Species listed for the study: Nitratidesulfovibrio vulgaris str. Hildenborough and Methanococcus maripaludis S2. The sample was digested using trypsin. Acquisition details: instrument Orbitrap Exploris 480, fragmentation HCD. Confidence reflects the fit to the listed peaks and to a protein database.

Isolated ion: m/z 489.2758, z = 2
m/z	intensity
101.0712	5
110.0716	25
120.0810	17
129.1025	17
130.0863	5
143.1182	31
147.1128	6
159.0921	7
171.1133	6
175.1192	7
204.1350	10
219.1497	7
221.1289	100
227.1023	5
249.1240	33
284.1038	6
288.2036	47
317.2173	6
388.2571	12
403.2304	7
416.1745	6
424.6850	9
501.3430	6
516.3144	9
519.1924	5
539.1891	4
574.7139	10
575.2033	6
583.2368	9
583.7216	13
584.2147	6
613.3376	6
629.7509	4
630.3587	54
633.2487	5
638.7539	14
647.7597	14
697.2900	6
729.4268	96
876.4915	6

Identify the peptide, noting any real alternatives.
TFVNLDIR, secure

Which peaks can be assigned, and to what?
120.0810 (immonium F), 175.1192 (y1), 221.1289 (a2), 249.1240 (b2), 288.2036 (y2), 403.2304 (y3), 516.3144 (y4), 613.3376 (y5-NH3), 630.3587 (y5), 729.4268 (y6), 876.4915 (y7)